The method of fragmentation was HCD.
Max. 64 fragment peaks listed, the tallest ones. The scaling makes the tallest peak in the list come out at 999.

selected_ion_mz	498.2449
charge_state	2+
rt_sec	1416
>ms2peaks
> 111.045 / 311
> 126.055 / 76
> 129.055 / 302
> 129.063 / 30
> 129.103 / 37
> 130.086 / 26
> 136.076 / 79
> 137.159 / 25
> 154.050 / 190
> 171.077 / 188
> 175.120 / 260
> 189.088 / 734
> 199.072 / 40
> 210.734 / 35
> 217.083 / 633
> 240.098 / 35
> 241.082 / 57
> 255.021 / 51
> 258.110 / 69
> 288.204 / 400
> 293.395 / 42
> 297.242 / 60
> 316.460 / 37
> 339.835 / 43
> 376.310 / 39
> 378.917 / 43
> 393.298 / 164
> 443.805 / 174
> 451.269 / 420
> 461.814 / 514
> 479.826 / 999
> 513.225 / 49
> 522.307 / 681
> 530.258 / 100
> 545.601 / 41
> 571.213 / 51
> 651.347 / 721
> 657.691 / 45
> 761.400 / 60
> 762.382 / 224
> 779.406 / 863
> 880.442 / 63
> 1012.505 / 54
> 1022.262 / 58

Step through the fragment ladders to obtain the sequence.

With m/z 498.2449 and charge 2+, the precursor has a neutral mass of 994.475 Da.

Beginning at water plus a proton (19.018), read the y ions from the C-terminus:
y1 175.120: +156.102 = R
y2 288.204: +113.084 = L/I
y3 451.269: +163.065 = Y
y4 522.307: +71.038 = A
y5 651.347: +129.040 = E
y6 779.406: +128.059 = Q
MH+ - last y ion: 216.08 = a mass that would fit D + T, or E + S

Result: [216.08]QEAYLR, incomplete where a mass is shown. Mass does not tell L from I, so L stands for either.

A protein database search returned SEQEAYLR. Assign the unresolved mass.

SE accounts for the 216.08 gap (calc. 216.075).
Peptide mass: 994.472 Da (calculated).

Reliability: confident
Assignments: Y immonium = 136.08; y1 = 175.12; a2 = 189.09; b2-H2O = 199.07; b2 = 217.08; EQ-H2O internal = 240.10; EQ internal = 258.11; y2 = 288.20; y3 = 451.27; y4 = 522.31; y5 = 651.35; y6-H2O = 761.40; y6-NH3 = 762.38; y6 = 779.41